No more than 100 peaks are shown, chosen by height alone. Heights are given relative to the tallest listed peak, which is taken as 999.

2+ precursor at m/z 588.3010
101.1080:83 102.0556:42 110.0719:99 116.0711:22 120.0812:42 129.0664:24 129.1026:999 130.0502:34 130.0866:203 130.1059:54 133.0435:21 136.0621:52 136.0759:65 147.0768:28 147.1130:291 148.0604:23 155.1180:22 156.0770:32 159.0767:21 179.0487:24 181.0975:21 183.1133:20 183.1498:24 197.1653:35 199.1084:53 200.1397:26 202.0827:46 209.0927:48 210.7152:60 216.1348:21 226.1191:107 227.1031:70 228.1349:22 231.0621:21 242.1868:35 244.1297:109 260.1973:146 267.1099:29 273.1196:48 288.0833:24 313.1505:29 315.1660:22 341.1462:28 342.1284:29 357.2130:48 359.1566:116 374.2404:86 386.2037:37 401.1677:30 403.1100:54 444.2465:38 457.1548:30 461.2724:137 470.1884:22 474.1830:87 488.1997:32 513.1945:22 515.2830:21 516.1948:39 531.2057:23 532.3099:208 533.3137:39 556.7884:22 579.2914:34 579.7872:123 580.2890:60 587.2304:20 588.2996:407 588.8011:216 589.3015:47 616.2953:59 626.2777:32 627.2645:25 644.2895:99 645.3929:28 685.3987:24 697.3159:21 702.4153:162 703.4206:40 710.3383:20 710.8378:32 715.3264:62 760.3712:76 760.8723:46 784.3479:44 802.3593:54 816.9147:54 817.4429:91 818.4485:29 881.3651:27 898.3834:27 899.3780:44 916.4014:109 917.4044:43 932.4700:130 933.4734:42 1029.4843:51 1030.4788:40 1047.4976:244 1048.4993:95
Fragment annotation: 147.1130 = y1 +K, 260.1973 = y2 +L, 374.2404 = y3 +N, 461.2724 = y4 +S, 532.3099 = y5 +A, 645.3929 = y6 +I, 702.4153 = y7 +G, 817.4429 = y8 +D, 932.4700 = y9 +D, 1047.4976 = y10 +D, 244.1297 = b2 +KD, 359.1566 = b3 +D, 474.1830 = b4 +D, 531.2057 = b5 +G, 644.2895 = b6 +I, 715.3264 = b7 +A, 802.3593 = b8 +S, 916.4014 = b9 +N, 1029.4843 = b10 +L, 129.1026 = y1-H2O, 130.0866 = y1-NH3, 242.1868 = y2-H2O, 357.2130 = y3-NH3, 444.2465 = y4-NH3, 515.2830 = y5-NH3, 226.1191 = b2-H2O, 227.1031 = b2-NH3, 341.1462 = b3-H2O, 342.1284 = b3-NH3, 457.1548 = b4-NH3, 513.1945 = b5-H2O, 626.2777 = b6-H2O, 627.2645 = b6-NH3, 697.3159 = b7-H2O, 784.3479 = b8-H2O, 898.3834 = b9-H2O, 899.3780 = b9-NH3, 101.1080 = a1, 216.1348 = a2, 616.2953 = a6, 579.2914 = precursor-H2O++, 579.7872 = precursor-NH3++, 588.2996 = precursor++, 159.0767 = int AS, 200.1397 = int NL-CO, 202.0827 = int SN, 228.1349 = int NL, 231.0621 = int DD, 273.1196 = int ASN, 288.0833 = int DDG, 315.1660 = int SNL, 386.2037 = int IASN, 401.1677 = int DDGI, 403.1100 = int DDDG, 130.1059 = y1-H2O iso1, 533.3137 = y5 iso1, 580.2890 = precursor-NH3++ iso1, 588.8011 = precursor++ iso1, 589.3015 = precursor++ iso2, 703.4206 = y7 iso1, 818.4485 = y8 iso1, 917.4044 = b9 iso1, 933.4734 = y9 iso1, 1030.4788 = b10 iso1, 1048.4993 = y10 iso1
Matches:
  KDDDGIASNLK (99%)
Mods: none
Calculated mass: 1174.5830 Da
Mass error: +3.8 ppm
Share of listed intensity explained: 82%
Backbone bonds with an ion: 10 of 10
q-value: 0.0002
Measured neutral mass: 1174.587 Da
Order not shown by the fragments: none

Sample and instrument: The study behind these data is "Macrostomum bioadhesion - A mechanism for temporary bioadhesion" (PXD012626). Source species: Macrostomum lignano. Experimental condition: strain: DV1; material: tail tissue; extract: deglycosylated. Peptides were produced with Lys-N as the protease. Data were collected with HCD fragmentation on Q Exactive.